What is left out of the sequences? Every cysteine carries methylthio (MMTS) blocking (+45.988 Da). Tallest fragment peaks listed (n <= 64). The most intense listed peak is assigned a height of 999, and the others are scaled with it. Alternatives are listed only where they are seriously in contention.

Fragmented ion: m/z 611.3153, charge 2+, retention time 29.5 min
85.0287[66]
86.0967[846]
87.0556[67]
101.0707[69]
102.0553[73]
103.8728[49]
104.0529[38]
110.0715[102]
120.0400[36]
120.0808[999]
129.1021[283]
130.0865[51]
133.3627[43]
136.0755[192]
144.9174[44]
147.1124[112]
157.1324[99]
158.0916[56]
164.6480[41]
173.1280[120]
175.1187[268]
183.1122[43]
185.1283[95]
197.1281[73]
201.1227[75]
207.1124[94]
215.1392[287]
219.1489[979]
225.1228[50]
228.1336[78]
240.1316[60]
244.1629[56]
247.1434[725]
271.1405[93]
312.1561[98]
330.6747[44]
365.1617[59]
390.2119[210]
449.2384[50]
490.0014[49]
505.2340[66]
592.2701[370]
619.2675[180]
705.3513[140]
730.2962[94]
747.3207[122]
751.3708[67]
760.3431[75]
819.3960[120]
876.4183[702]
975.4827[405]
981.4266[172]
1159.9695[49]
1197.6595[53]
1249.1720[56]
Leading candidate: VFVGNLSDNTR
Est. probability: 99%
Modifications: none
Theoretical neutral mass: 1220.6149 Da
Matched intensity: 67%
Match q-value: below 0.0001
Organism: Diaphorina citri
Precursor neutral mass: 1220.616 Da
Peak identities:
  175.1187 y1
  390.2119 y3
  505.2340 y4
  592.2701 y5
  705.3513 y6
  819.3960 y7
  876.4183 y8
  975.4827 y9
  247.1434 b2
  158.0916 y1-NH3
  219.1489 a2
  173.1280 int(LS-CO)
  183.1122 int(LS-H2O)
  201.1227 int(LS)
  228.1336 int(NL)
  271.1405 int(VGN)
  86.0967 imm(L/I)
  87.0556 imm(N)
  120.0808 imm(F)

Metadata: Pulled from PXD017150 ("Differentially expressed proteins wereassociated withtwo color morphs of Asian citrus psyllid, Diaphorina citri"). Sample: Diaphorina citri. Proteins were proteolysed with trypsin. MS/MS acquired on Q Exactive.